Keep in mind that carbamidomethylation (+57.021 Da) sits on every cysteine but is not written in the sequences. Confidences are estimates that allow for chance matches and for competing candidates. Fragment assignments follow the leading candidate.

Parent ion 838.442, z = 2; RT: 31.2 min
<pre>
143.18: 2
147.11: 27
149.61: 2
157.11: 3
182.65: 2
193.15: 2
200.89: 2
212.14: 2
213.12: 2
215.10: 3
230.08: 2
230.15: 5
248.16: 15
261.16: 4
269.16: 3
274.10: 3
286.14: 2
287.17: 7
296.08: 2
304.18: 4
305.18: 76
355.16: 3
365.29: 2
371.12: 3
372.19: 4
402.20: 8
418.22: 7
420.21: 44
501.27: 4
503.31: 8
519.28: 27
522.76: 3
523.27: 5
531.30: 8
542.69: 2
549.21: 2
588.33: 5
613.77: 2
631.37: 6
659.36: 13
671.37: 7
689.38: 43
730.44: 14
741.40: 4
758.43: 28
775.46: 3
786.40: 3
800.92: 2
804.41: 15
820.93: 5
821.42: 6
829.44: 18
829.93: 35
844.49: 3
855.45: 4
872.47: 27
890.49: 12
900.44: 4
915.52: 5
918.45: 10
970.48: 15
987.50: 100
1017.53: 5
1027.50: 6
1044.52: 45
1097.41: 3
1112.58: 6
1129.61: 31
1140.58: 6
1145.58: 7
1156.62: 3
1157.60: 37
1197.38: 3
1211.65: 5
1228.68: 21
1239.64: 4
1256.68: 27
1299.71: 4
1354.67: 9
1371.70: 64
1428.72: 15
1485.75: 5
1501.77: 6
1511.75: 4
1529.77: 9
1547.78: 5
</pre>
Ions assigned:
y(1)+	147.11
internal-VD	215.10
internal-NN(deam)	230.08
y(2)-H2O+	230.15
y(2)+	248.16
internal-DGT	274.10
internal-N(deam)GI	286.14
y(3)-H2O+	287.17
b(2)+	304.18
y(3)+	305.18
y(4)-H2O+	402.20
b(3)+	418.22
y(4)+	420.21
y(5)-H2O+	501.27
a(4)+	503.31
y(5)+	519.28
b(10)++	522.76
b(4)+	531.30
b(5)+	588.33
a(6)+	631.37
b(6)+	659.36
y(7)-H2O+	671.37
y(7)+	689.38
a(7)+	730.44
b(7)-NH3+	741.40
b(7)+	758.43
y(8)-H2O+	786.40
y(8)+	804.41
p-H2O++	829.44
p-NH3++	829.93
b(8)-NH3+	855.45
b(8)+	872.47
y(9)-H2O+	900.44
y(9)+	918.45
b(9)-NH3+	970.48
b(9)+	987.50
y(10)+	1017.53
b(10)-NH3+	1027.50
b(10)+	1044.52
a(11)+	1129.61
b(11)-NH3+	1140.58
y(12)+	1145.58
b(11)+	1157.60
a(12)+	1228.68
b(12)-NH3+	1239.64
b(12)+	1256.68
b(13)-NH3+	1354.67
b(13)+	1371.70
b(14)+	1428.72
y(15)-H2O+	1501.77
b(15)+	1529.77
Proposed peptide: RFNIGAVNN(deam)GIVDGTK
ID confidence: very strong, 99%
Molecular formula: C72H118N22O24
Theoretical neutral mass: 1674.8689 Da
Explained intensity: 88%
Cleavages seen: 14 of 15
From protein: Uncharacterized protein (Fjoh_3246, A5FEV3)
Position in protein: 557-572
Species: Flavobacterium johnsoniae

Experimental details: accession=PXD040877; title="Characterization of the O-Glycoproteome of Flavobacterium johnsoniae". The sample is from Flavobacterium johnsoniae UW101. Sample details: strain: UW101; extract: SDS-PAGE gel bands, trypsin digest. The sample was digested using trypsin. Mass spectrometer used: Orbitrap Fusion Lumos.